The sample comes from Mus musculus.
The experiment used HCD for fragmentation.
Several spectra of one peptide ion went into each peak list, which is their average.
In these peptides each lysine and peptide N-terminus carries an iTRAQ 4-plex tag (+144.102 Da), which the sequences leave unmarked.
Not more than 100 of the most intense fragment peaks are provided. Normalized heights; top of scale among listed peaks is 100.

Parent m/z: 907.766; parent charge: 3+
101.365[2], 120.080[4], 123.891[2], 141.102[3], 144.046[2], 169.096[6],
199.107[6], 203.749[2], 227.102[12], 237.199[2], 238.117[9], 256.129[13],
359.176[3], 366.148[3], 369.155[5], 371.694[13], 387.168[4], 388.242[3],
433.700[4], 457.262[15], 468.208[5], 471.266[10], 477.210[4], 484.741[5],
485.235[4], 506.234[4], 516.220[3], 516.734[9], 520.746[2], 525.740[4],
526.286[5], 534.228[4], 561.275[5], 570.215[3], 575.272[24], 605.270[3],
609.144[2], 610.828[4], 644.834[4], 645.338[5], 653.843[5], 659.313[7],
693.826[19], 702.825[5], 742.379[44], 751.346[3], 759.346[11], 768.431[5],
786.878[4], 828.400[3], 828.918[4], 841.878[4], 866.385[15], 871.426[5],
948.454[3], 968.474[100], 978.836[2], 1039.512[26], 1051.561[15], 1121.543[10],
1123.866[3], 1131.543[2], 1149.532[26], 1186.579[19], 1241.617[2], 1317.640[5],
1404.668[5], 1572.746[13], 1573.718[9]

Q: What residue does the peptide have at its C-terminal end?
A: It is arginine (R).

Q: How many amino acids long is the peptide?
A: Its length is 25 residues.

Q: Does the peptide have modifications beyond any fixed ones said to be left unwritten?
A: Yes, list phosphorylation on S3.

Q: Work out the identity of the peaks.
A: 471.266 y5, 645.338 y7, 742.379 y8, 371.694 y8(2+), 871.426 y9, 968.474 y10, 484.741 y10(2+), 1039.512 y11, 1186.579 y12, 1572.746 y16, 786.878 y16(2+), 388.242 b2, 751.346 b5, 866.385 b6, 433.700 b6(2+), 477.210 b7(2+), 525.740 b8(2+), 1149.532 b9, 575.272 b9(2+), 1317.640 b11, 659.313 b11(2+), 1404.668 b12, 702.825 b12(2+), 841.878 b14(2+), 457.262 b3-H3PO4, 468.208 b7-H2O(2+), 516.734 b8-H2O(2+), 1051.561 b9-H3PO4, 1131.543 b9-H2O, 526.286 b9-H3PO4(2+), 653.843 b12-H3PO4(2+), 693.826 b12-H2O(2+), 759.346 b13-H2O(2+), 828.400 b15-H3PO4(2+), 1121.543 a9, 141.102 internal PA-CO, 169.096 internal PA, 199.107 internal PE-CO, 227.102 internal PE, 238.117 internal PAS-H2O, 256.129 internal PAS, 366.148 internal SMF, 387.168 internal PASM, 534.228 internal PASMF, 605.270 internal PASMFA, 120.080 Imm-F, 485.235 y10(2+) 13C

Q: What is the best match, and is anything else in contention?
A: SRS[Phospho]PVDSPVPASMFAPEPSSPGAAR (0.95)

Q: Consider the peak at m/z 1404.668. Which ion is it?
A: mz=1404.668; ion=b12; description=the first 12 residues (SRSPVDSPVPAS), charge 1+